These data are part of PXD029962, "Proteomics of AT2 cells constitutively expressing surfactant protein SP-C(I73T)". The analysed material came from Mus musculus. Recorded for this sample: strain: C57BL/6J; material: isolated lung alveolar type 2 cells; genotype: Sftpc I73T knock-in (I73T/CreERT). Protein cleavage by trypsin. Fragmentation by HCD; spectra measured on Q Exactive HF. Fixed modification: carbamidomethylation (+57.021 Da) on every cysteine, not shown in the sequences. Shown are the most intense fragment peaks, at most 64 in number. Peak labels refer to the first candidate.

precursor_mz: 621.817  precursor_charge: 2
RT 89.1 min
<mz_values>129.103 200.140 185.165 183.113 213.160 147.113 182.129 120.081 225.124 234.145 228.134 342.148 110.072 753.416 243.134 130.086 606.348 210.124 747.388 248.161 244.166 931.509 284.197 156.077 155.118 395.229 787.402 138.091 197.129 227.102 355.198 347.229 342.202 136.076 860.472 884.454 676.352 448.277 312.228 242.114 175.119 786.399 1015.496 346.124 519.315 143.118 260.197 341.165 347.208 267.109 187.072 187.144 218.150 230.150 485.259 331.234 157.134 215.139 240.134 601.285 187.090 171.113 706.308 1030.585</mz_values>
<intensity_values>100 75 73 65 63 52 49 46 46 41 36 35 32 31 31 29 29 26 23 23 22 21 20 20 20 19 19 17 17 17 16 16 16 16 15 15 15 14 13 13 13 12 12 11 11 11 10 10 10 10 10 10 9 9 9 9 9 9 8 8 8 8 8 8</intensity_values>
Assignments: 120.081 (imm F) | 129.103 (y1-H2O) | 130.086 (y1-NH3) | 147.113 (y1) | 200.140 (a2) | 210.124 (b2-H2O) | 228.134 (b2) | 234.145 (y2) | 341.165 (b3-H2O) | 342.148 (b3-NH3) | 347.229 (y3) | 448.277 (y4) | 519.315 (y5) | 606.348 (y6) | 706.308 (b6-H2O) | 753.416 (y7) | 884.454 (y8) | 1015.496 (y9)
Interpretation: QVMMFSATLSK [secure]
Modified residues: none
Elemental formula: C54H91N13O16S2
Bond coverage: 9 of 10
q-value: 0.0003
Source protein: Spliceosome RNA helicase Ddx39b (Ddx39b, Q9Z1N5)
Species: Mus musculus